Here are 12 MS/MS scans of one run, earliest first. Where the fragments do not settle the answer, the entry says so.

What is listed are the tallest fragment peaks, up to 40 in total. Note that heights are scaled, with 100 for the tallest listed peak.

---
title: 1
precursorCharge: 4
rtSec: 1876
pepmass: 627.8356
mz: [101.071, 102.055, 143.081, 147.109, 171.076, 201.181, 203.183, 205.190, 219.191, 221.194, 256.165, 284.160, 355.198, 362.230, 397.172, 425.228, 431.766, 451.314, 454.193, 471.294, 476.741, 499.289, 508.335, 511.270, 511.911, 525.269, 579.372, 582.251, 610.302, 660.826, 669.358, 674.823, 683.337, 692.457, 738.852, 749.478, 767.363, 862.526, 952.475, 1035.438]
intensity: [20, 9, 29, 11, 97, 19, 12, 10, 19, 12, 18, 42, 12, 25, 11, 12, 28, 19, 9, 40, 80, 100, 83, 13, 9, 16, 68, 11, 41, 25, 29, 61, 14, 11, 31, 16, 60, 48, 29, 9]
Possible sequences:
1. (itraq8)-GHP(ox)GP(ox)P(ox)GPP(ox)GEQGLP(ox)GLAGK(itraq8), 70%
Assigned peaks: imm Q (101.071), imm E (102.055), internal P(ox)G-CO (143.081), internal P(ox)G (171.076), internal GLP(ox) (284.160), internal P(ox)GLA (355.198), b1 (362.230), internal P(ox)GP(ox)P(ox) (397.172), y6^2 (431.766), y1 (451.314), internal P(ox)GP(ox)P(ox)G (454.193), a2 (471.294), b7^2 (476.741), b2 (499.289), y2 (508.335), b8^2 (525.269), y3 (579.372), internal PP(ox)GEQG (582.251), b10^2 (610.302), b4 (669.358), b11^2 (674.823), y4 (692.457), b12^2 (738.852), y5 (749.478), b13^2 (767.363), y6 (862.526), b7 (952.475)

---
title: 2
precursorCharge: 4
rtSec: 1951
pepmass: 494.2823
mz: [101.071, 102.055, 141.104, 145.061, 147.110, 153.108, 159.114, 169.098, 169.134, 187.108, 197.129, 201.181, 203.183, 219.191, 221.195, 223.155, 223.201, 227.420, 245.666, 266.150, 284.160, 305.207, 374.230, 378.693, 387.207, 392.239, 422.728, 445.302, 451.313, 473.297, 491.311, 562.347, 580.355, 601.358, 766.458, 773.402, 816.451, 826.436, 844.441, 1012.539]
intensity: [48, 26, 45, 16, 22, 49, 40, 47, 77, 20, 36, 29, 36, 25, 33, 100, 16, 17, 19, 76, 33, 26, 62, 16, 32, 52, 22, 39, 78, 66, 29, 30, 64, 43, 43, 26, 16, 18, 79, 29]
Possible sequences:
1. (itraq8)-SVQN(-nh3)GAPAPVSVEK(itraq8), 40%
2. (itraq8)-SVQ(-nh3)NGAPAPVSVEK(itraq8), 35%
Assigned peaks, assuming the first: imm Q (101.071), imm E (102.055), internal PAP (266.150), internal PVS (284.160), b1 (392.239), y1 (451.313), b2-H2O (473.297), b2 (491.311), y2-H2O (562.347), y2 (580.355), y9^2 (601.358), y4 (766.458), b5 (773.402), a6 (816.451), b6-H2O (826.436), b6 (844.441), b8 (1012.539)

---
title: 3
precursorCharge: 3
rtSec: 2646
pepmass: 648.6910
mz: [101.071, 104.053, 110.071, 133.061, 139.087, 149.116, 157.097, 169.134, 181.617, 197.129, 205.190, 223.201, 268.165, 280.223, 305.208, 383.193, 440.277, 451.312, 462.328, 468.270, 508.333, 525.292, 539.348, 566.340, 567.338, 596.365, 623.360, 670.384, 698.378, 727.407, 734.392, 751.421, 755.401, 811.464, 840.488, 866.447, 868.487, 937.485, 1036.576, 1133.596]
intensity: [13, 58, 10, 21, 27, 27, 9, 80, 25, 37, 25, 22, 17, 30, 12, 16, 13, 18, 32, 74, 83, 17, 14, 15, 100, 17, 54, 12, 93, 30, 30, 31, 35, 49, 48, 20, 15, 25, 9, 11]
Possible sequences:
1. (itraq8)-YVMLPVADQD(cam)K(itraq8), 75%
Assigned peaks: imm Q (101.071), imm M (104.053), internal PV-CO (169.134), internal PV (197.129), internal PVA (268.165), whole tag (305.208), a1 (440.277), y1 (451.312), b1 (468.270), a2 (539.348), b2 (567.338), y2 (623.360), a3 (670.384), b3 (698.378), y3-NH3 (734.392), y3 (751.421), b4 (811.464), y4 (866.447), y5 (937.485), y7 (1133.596)

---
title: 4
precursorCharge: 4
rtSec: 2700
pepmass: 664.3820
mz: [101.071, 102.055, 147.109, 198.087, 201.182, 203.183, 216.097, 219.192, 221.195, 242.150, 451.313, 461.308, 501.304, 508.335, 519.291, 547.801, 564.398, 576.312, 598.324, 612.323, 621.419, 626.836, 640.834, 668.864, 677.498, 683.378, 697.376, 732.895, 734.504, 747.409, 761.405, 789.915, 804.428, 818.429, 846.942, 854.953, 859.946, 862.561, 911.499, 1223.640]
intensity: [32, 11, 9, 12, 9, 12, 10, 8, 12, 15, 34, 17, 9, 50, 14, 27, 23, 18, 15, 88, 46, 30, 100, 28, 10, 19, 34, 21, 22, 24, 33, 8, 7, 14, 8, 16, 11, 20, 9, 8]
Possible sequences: unassigned

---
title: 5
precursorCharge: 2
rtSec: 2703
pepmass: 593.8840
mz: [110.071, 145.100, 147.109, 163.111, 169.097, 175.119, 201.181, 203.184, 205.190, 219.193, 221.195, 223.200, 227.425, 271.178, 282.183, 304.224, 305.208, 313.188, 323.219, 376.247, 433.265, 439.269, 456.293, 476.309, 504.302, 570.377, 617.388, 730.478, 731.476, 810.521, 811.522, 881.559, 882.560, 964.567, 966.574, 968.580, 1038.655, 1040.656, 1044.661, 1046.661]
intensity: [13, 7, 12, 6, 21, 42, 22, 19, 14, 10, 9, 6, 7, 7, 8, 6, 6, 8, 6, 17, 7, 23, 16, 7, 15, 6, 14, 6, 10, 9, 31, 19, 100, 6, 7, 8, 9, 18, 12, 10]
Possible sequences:
1. (itraq8)-AGALLPAIR at M+1, 99%
Order not shown by the fragments: P6-I8
Assigned peaks: y1 (175.119), y2-NH3 (271.178), b1 (376.247), b2 (433.265), y4-NH3 (439.269), y4 (456.293), a3 (476.309), b3 (504.302), b4 (617.388), b5 (730.478), b5 13C (731.476), y8 (810.521), y8 13C (811.522)

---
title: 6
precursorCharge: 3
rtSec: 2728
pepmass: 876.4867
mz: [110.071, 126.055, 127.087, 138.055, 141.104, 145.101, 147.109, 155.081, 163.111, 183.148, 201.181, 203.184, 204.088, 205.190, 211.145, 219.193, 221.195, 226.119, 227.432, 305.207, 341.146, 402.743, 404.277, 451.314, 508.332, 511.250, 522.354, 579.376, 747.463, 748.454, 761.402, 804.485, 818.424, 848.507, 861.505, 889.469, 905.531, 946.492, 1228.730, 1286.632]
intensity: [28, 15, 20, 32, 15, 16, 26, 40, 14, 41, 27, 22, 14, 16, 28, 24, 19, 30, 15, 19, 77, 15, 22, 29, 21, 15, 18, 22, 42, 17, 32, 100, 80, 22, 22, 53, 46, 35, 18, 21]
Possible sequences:
1. (itraq8)-VNAGD(cam)QPGADLGPLITPQAK(itraq8), 25%
2. (itraq8)-VNAGDQPGAD(cam)LGPLITPQAK(itraq8), 10%
Assigned peaks, assuming the first: internal PGA (226.119), internal PGAD (341.146), b1 (404.277), y1 (451.314), internal PGADLG (511.250), y2 (522.354), y4 (747.463), b5 (818.424), y5 (848.507), y15^2 (905.531), b6 (946.492), b10 (1286.632)

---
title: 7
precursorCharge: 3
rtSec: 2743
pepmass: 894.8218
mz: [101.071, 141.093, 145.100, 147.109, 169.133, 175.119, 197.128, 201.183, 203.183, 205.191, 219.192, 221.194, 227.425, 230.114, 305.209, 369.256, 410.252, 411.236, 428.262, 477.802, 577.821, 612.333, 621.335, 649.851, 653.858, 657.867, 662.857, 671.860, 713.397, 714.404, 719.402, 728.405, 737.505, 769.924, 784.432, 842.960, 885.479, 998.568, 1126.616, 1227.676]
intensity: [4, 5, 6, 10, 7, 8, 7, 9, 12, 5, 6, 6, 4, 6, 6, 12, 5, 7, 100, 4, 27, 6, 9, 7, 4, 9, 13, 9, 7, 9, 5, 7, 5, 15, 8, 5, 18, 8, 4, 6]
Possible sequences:
1. (itraq8)-K(itraq8)AC(pam)GDSTLTQITAGLDPVGR, 70%
Assigned peaks: imm Q (101.071), internal PV-CO (169.133), y1 (175.119), internal PV (197.128), internal TQ (230.114), b1^2 (369.256), y4-H2O (410.252), y4-NH3 (411.236), y4 (428.262), b5^2 (577.821), b6-H2O^2 (612.333), b6^2 (621.335), b7-H2O^2 (662.857), b7^2 (671.860), y7 (713.397), b8-H2O^2 (719.402), b8^2 (728.405), b1 (737.505), b9-H2O^2 (769.924), y8 (784.432), b10^2 (842.960), y9 (885.479), y10 (998.568), y11 (1126.616), y12 (1227.676)

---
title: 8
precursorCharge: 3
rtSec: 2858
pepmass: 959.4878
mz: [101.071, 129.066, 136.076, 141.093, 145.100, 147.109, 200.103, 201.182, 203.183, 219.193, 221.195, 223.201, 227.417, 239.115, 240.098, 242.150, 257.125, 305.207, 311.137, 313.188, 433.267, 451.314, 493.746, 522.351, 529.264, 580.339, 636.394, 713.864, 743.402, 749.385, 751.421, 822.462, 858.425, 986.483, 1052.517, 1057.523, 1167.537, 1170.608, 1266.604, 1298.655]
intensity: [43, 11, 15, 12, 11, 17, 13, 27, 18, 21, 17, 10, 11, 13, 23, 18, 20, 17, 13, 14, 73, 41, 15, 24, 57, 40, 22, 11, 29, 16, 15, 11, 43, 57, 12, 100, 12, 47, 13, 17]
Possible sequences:
1. (itraq8)-QFYDQALQQAIVDDDAN(deam)NAK(itraq8), 98%
Order not shown by the fragments: Q9-I11
Assigned peaks: imm Q (101.071), imm Y (136.076), internal QA (200.103), internal LQ (242.150), internal QQ (257.125), internal FY (311.137), internal QAL (313.188), b1 (433.267), y1 (451.314), y2 (522.351), b2 (580.339), y3 (636.394), b3 (743.402), y4 (751.421), y5 (822.462), b4 (858.425), b5 (986.483), y7 (1052.517), b6 (1057.523), y8 (1167.537), b7 (1170.608), y9 (1266.604), b8 (1298.655)

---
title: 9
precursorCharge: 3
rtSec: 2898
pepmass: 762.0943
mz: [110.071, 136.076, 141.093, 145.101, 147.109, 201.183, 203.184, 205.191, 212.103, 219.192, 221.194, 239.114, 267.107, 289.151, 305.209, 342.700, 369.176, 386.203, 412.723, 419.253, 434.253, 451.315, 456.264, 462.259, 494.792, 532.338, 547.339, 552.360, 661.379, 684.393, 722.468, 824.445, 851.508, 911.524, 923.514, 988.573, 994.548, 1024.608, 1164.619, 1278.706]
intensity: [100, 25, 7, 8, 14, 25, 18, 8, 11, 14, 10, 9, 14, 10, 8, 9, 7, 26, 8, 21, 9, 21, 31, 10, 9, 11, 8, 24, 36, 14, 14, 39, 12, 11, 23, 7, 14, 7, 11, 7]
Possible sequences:
1. (itraq8)-NLEYVATSIHEAVTK(itraq8) at M+1, 99%
Order not shown by the fragments: T7-I9, A12-V13
Assigned peaks: imm H (110.071), imm Y (136.076), internal HE-CO (239.114), internal HE (267.107), whole tag (305.209), b1 (419.253), y1 (451.315), y6^2 (494.792), b2 (532.338), y2 (552.360), b3 (661.379), y4 (722.468), b4 (824.445), y5 (851.508), b5 (923.514), y6 (988.573), b6 (994.548), b8-H2O (1164.619), b9-NH3 (1278.706)

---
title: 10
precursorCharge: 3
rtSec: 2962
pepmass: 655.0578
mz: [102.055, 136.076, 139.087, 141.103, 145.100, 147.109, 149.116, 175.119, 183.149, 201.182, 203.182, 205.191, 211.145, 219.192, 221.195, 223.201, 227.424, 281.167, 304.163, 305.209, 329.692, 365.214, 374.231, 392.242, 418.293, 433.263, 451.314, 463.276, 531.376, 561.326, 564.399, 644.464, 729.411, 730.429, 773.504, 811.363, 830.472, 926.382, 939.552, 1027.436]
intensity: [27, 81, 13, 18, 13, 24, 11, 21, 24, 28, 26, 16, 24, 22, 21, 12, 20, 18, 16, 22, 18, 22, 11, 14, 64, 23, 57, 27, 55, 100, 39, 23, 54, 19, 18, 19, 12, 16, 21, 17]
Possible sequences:
1. (itraq8)-GAQPAPLLC(cam)SVLK(itraq8) at M+1, 99%
Order not shown by the fragments: G1-A2, P4-A5, P6-L7, L8-V11
Assigned peaks: whole tag (305.209), b2 (433.263), y1 (451.314), b3 (561.326), y2 (564.399), b5 (729.411), b7 (939.552)

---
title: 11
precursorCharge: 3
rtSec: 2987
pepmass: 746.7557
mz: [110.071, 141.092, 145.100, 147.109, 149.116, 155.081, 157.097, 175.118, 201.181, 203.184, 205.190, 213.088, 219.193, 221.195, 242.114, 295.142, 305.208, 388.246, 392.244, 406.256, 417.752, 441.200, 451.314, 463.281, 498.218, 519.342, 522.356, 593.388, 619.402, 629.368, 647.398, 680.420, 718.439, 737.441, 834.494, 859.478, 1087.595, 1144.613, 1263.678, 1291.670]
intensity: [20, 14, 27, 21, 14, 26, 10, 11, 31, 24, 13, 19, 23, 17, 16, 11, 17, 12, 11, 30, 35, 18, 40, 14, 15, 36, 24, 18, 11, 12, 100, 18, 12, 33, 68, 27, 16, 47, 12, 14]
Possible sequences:
1. (itraq8)-TIQPDLN(deam)GFIPGSAAK(itraq8), 98%
Order not shown by the fragments: P4-D5, L6-N7
Assigned peaks: internal PG (155.081), internal PD (213.088), internal PGS (242.114), whole tag (305.208), b1 (406.256), y6^2 (417.752), y1 (451.314), internal PDLN(deam)G (498.218), b2 (519.342), y2 (522.356), y3 (593.388), a3 (619.402), b3 (647.398), y4 (680.420), y5 (737.441), y6 (834.494), b5 (859.478), b7 (1087.595), b8 (1144.613), a9 (1263.678), b9 (1291.670)

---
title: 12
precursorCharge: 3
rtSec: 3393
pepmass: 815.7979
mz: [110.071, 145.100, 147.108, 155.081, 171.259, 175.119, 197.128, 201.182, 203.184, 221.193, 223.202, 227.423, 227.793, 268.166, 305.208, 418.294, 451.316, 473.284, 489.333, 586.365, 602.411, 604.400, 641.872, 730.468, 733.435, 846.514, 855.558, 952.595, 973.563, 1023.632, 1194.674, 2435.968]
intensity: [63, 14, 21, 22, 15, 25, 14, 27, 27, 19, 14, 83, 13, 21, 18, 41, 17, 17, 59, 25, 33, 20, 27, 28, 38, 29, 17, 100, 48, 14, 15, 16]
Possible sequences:
1. (itraq8)-LALQQDLTSM(ox)APGLVIQAVR at M+1, 99%
Order not shown by the fragments: Q5-D6, L7-M10, P12-V15, Q17-V19
Assigned peaks: internal PG (155.081), y1 (175.119), internal PGL (268.166), b1 (418.294), y4 (473.284), b2 (489.333), y5 (586.365), b3 (602.411), b4 (730.468), y9 (952.595), b6 (973.563), y10 (1023.632)

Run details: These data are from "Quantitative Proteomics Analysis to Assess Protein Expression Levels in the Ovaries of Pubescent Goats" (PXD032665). The sample was sourced from Capra hircus. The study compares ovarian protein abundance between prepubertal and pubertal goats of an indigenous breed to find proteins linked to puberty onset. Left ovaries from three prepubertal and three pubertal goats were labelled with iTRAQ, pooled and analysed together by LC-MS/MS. Digestion protease: trypsin. Which instrument? Q Exactive HF.